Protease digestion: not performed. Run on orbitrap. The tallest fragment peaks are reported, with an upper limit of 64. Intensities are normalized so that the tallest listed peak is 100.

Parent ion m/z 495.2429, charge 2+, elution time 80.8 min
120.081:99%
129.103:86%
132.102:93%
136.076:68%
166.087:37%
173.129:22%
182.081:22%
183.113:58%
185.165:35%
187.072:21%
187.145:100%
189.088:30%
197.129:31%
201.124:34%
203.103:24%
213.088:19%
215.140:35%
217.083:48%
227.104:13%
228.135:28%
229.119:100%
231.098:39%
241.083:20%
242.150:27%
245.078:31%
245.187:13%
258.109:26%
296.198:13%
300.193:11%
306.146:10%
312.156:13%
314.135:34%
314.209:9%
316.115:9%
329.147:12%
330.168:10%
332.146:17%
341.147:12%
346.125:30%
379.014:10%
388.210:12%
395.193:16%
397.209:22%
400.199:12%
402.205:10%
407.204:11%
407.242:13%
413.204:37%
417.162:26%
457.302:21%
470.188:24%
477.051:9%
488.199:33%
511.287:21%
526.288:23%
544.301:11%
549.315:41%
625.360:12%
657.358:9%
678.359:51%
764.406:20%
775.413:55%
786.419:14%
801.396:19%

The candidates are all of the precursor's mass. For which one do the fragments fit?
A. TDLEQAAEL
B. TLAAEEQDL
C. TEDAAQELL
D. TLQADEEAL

Answer: C

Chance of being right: 0.99
Assigned peaks: y1 (132.10), a2 (203.10), b2-H2O (213.09), b2 (231.10), y2 (245.19), b3 (346.13), b4 (417.16), b5-H2O (470.19), b5 (488.20)